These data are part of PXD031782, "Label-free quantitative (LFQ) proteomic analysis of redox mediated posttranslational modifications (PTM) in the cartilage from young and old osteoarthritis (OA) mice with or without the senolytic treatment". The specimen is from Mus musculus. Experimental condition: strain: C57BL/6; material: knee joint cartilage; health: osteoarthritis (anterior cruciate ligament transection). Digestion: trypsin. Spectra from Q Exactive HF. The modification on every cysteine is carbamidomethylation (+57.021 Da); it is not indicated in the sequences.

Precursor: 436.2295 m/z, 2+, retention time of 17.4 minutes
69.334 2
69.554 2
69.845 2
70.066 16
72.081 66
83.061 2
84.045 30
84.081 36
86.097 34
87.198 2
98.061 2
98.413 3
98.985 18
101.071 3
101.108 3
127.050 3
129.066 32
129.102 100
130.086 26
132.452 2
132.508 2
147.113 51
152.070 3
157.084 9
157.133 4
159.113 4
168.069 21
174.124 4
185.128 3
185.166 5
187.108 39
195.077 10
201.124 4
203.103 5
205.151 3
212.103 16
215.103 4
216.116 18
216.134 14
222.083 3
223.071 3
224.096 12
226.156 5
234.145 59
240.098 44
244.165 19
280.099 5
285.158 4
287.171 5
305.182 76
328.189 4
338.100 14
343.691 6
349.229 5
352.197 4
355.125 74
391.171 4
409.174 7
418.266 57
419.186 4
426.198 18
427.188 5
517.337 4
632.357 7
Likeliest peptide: [Gln->pyro-Glu]-QQDVIASK, probability 0.99
PTMs: cyclisation to pyroglutamate on the N-terminus; Precursor error: -0.3 ppm; Intensity explained: 74%; Bonds covered: 6 of 7; Observed mass: 870.444 Da; Order not fixed by the main ion series: Q1-Q2
Annotated peaks: imm(V) (72.081); a1+ (84.045); imm(K-NH3) (84.081); imm(L/I) (86.097); imm(Q) (101.071); imm(K) (101.108); y1-H2O+ (129.102); y1-NH3+ (130.086); y1+ (147.113); IA-CO internal (157.133); IA internal (185.128); DV-CO internal (187.108); y4-NH3++ (201.124); a2+ (212.103); DV internal (215.103); y2-H2O+ (216.134); b2-NH3+ (223.071); y2+ (234.145); b2+ (240.098); y3-H2O+ (287.171); y3+ (305.182); DVI internal (328.189); b3-NH3+ (338.100); b3+ (355.125); y4+ (418.266); y5+ (517.337); y6+ (632.357)